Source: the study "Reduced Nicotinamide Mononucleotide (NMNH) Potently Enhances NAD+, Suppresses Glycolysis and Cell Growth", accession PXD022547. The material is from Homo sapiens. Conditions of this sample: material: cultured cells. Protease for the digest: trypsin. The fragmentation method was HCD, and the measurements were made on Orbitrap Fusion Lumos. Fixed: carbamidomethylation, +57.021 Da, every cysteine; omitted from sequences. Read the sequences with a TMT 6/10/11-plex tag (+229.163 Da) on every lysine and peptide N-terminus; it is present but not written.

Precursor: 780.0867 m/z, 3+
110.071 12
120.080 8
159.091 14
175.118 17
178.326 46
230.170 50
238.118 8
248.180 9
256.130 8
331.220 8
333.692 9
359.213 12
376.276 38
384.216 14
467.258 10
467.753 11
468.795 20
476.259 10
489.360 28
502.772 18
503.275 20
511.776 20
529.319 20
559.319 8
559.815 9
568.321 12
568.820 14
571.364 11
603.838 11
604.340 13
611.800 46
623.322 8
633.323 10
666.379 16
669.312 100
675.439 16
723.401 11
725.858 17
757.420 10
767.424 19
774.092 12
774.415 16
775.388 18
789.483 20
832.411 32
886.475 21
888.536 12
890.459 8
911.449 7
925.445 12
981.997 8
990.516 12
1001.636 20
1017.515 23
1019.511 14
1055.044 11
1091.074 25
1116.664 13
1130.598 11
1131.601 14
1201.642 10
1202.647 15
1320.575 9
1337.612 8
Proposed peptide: EYTAGREADDIVNWLK, probability 99%
PTMs: only the fixed ones; Theoretical neutral mass: 2337.2371 Da; Precursor mass error: +0.5 ppm; Intensity explained: 46%; Cleavages seen: 9 of 15; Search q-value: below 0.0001; Measured neutral mass: 2337.238 Da; Residues the ladder does not order: Y2-T3, A4-D9
Peaks accounted for: 159.091 is imm(W); 230.170 is whole tag; 331.220 is a1+; 359.213 is b1+; 376.276 is y1+; 489.360 is y2+; 611.800 is b9++; 623.322 is b3+; 669.312 is b10++; 675.439 is y3+; 725.858 is b11++; 774.415 is parent-NH3+++; 775.388 is b12++; 789.483 is y4+; 832.411 is b13++; 890.459 is b6-NH3+; 925.445 is b14++; 981.997 is b15++; 990.516 is y15++; 1001.636 is y6+; 1116.664 is y7+; 1337.612 is b10+